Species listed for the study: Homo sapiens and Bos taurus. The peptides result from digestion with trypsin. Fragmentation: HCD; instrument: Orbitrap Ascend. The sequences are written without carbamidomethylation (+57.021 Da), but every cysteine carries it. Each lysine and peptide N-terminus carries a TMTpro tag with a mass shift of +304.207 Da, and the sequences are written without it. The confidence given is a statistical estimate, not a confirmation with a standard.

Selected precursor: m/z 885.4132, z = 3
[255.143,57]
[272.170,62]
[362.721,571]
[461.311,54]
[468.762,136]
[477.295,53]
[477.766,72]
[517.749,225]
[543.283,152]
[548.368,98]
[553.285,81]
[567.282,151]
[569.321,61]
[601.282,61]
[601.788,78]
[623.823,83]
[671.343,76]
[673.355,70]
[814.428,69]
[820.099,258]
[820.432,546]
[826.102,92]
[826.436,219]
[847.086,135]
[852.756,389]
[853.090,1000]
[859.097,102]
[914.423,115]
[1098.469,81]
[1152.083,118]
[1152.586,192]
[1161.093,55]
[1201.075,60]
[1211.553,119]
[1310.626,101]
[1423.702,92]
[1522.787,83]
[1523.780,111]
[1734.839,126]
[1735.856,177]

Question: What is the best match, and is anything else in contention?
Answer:
1) RPPS(+79.97)PDVIVLS(+79.97)DNEQPSSPR | confident, 99%

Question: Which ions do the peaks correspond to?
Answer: 255.143 y2-NH3 | 272.170 y2 | 362.721 b4-H3PO4++ | 461.311 b1 | 468.762 b6-H3PO4++ | 517.749 b6++ | 543.283 y5 | 567.282 b7++ | 623.823 b8++ | 671.343 y6 | 673.355 b9++ | 852.756 p-H3PO4+++ | 853.090 p-H3PO4+++ isotope | 914.423 y8 | 1098.469 y10-H3PO4 | 1211.553 y11-H3PO4 | 1310.626 y12-H3PO4 | 1423.702 y13-H3PO4 | 1734.839 y16-H3PO4 | 1735.856 y16-H3PO4 isotope

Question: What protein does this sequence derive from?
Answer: Transcriptional repressor p66-alpha (GATAD2A, Q86YP4, Homo sapiens), residues 97 to 116.

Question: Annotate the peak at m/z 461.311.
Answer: The peak at m/z 461.311 is assigned to b1, which represents the first residue (R), charge 1+.

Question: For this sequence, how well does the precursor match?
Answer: The mass error is -11.2 ppm, as the calculated m/z is 885.4231.

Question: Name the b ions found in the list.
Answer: b1, b6, b7, b8 and b9.